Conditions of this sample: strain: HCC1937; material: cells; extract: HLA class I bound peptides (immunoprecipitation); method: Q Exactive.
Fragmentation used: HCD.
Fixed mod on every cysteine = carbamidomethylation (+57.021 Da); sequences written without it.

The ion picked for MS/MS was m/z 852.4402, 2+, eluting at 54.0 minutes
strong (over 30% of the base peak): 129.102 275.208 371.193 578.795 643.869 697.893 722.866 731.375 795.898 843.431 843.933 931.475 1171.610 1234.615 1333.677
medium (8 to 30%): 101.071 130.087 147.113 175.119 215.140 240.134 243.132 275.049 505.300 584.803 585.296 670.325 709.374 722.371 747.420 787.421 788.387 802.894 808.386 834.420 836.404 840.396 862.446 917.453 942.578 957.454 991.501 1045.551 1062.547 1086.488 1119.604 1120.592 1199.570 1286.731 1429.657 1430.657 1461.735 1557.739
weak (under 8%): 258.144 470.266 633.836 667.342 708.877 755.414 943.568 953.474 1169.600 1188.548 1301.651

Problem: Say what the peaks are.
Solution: Q immonium 101.071; y1-H2O+ 129.102; y1-NH3+ 130.087; y1+ 147.113; a2+ 215.140; int. KE-H2O 240.134; b2+ 243.132; int. KE 258.144; y2+ 275.208; b3+ 371.193; b4+ 470.266; y4+ 505.300; b5+ 585.296; y11++ 667.342; y12-H2O++ 722.371; y12-NH3++ 722.866; y12++ 731.375; y6+ 747.420; y13++ 795.898; precursor-H2O++ 843.431; precursor-NH3++ 843.933; y7+ 862.446; b8+ 957.454; y8+ 991.501; b9+ 1086.488; y9+ 1119.604; b10+ 1199.570; y10+ 1234.615; y11+ 1333.677; b12+ 1429.657; b12+ isotope 1430.657; y12+ 1461.735; b13+ 1557.739

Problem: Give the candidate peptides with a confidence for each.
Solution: IEQVDKEDEITEKK, probability 99%

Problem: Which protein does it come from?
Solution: Nucleolar protein 58 (NOP58, Q9Y2X3), residues 445 to 458.

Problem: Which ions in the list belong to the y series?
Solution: y1, y2, y4, y6, y7, y8, y9, y10, y11, y12 and y13.